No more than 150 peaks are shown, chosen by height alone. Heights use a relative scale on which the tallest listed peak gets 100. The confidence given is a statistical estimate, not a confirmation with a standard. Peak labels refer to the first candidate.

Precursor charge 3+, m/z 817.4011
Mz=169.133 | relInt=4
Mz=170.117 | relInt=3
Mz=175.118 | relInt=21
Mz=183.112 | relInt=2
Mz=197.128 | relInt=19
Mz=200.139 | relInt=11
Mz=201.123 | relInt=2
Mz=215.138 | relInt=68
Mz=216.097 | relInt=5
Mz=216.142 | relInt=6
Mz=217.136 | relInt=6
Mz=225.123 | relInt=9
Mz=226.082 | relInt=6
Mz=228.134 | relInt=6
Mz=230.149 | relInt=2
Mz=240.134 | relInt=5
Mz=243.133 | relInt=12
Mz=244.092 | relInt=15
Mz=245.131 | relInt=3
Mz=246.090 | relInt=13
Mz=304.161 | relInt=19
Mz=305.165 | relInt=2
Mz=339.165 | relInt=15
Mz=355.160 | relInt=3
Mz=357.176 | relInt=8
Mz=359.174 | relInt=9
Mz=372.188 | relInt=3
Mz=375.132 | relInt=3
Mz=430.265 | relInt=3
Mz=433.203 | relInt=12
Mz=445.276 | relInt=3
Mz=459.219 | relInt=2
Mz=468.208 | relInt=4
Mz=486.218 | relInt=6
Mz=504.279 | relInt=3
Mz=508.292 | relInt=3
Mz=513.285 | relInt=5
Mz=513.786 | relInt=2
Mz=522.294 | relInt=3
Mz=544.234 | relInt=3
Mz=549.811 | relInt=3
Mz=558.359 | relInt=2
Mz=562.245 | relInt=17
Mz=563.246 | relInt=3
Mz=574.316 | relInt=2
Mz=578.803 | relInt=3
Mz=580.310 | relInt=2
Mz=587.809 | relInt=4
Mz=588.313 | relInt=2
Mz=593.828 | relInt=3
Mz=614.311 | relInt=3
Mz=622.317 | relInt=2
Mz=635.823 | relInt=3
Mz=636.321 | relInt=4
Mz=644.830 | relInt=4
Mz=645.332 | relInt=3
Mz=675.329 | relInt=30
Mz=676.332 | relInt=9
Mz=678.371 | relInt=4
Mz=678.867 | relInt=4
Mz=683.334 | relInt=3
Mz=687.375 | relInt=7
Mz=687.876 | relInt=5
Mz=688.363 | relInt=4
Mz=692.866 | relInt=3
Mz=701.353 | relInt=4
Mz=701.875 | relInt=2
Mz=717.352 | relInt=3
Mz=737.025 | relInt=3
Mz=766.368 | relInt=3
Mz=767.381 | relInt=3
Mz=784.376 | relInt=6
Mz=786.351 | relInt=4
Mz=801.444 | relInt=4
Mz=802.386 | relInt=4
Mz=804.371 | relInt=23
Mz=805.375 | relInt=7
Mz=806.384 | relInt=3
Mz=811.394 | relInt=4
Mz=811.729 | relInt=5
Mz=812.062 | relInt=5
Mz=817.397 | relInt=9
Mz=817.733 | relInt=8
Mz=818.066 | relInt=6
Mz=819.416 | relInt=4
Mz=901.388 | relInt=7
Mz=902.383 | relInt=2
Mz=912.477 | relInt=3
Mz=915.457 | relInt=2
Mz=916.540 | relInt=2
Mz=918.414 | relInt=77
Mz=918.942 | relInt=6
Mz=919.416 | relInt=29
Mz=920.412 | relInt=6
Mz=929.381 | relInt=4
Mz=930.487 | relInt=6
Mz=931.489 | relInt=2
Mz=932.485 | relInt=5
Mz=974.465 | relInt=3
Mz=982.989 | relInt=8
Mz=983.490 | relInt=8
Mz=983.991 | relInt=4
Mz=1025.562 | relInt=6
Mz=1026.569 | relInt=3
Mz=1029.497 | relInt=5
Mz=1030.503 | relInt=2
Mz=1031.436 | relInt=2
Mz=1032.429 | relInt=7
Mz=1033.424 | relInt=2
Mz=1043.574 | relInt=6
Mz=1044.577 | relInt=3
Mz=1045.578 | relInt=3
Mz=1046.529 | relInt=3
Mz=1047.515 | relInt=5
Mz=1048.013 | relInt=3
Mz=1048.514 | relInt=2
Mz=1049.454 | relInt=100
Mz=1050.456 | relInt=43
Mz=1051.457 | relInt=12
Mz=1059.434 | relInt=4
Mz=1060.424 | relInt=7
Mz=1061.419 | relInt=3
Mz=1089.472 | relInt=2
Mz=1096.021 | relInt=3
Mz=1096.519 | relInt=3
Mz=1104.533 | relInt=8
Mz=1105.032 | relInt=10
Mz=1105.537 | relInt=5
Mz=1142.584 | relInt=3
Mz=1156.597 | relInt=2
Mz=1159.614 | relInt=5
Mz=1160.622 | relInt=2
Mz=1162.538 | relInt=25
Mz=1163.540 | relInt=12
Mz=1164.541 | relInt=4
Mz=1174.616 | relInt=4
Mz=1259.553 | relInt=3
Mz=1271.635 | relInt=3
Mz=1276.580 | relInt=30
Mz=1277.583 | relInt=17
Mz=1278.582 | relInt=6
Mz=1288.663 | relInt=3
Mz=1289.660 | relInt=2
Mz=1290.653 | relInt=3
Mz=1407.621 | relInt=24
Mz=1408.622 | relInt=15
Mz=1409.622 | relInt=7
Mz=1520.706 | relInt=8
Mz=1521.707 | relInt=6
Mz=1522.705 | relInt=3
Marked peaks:
175.118: y1
304.161: y2
433.203: y3
562.245: y4
675.329: y5
804.371: y6
918.414: y7
1049.454: y8
1162.538: y9
1276.580: y10
1407.621: y11
1520.706: y12
918.942: y15++
982.989: y16++
1047.515: y17++
1104.533: y18++
243.133: b2
357.176: b3
486.218: b4
614.311: b5
802.386: b7
930.487: b8
1043.574: b9
522.294: b9++
1174.616: b10
587.809: b10++
1288.663: b11
644.830: b11++
544.234: y4-H2O
901.388: y7-NH3
1031.436: y8-H2O
1032.429: y8-NH3
1259.553: y10-NH3
1096.021: y18-NH3++
225.123: b2-H2O
339.165: b3-H2O
468.208: b4-H2O
683.334: b6-H2O
784.376: b7-H2O
912.477: b8-H2O
1025.562: b9-H2O
513.285: b9-H2O++
1156.597: b10-H2O
578.803: b10-H2O++
1271.635: b11-NH3
635.823: b11-H2O++
636.321: b11-NH3++
692.866: b12-NH3++
215.138: a2
811.394: precursor-H2O+++
817.397: precursor+++
200.139: internal IN-CO
216.097: internal NE-CO
217.136: internal IM-CO
226.082: internal NE-H2O
228.134: internal IN
230.149: internal TK
244.092: internal NE
245.131: internal IM
246.090: internal MN
359.174: internal IMN
372.188: internal NEK
375.132: internal MNE
430.265: internal STKI
445.276: internal KSTK
459.219: internal NEKS
216.142: a2 M+1
305.165: y2 M+1
513.786: b9-H2O++ M+1
563.246: y4 M+1
588.313: b10++ M+1
645.332: b11++ M+1
676.332: y5 M+1
805.375: y6 M+1
806.384: y6 M+2
811.729: precursor-H2O+++ M+1
812.062: precursor-H2O+++ M+2
817.733: precursor+++ M+1
818.066: precursor+++ M+2
919.416: y7 M+1
920.412: y7 M+2
931.489: b8 M+1
983.490: y16++ M+1
983.991: y16++ M+2
1026.569: b9-H2O M+1
1033.424: y8-NH3 M+1
1044.577: b9 M+1
1045.578: b9 M+2
1048.013: y17++ M+1
1048.514: y17++ M+2
1050.456: y8 M+1
1051.457: y8 M+2
1096.519: y18-NH3++ M+1
1105.032: y18++ M+1
1105.537: y18++ M+2
1163.540: y9 M+1
1164.541: y9 M+2
1277.583: y10 M+1
1278.582: y10 M+2
1289.660: b11 M+1
1290.653: b11 M+2
1408.622: y11 M+1
1409.622: y11 M+2
1521.707: y12 M+1
1522.705: y12 M+2
Proposed sequence: EINEKSTKIMNIMNELEEER
Probability correct: 99%
Other contenders: none
PTMs: none
Elemental formula: C101H172N28O38S2
Calculated monoisotopic mass: 2449.1829 Da
Explained intensity: 86%
From protein: Non-muscle myosin II heavy chain (Q8SWQ7)

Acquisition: The study covers Homo sapiens and Doryteuthis pealeii. The study examines how extensive ADAR-mediated RNA editing (protein recoding) in the squid Doryteuthis pealeii reshapes the proteome, covering protein abundance, stability, subcellular localization, post-translational modifications and enzyme activity. It uses multi-protease abundance proteomics, phosphoproteomics and solvent-shift assays, with follow-up functional work on edited variants of the E3 ligase MARCHF5. enzyme=trypsin. How were the spectra acquired? On Orbitrap Exploris 480, using HCD.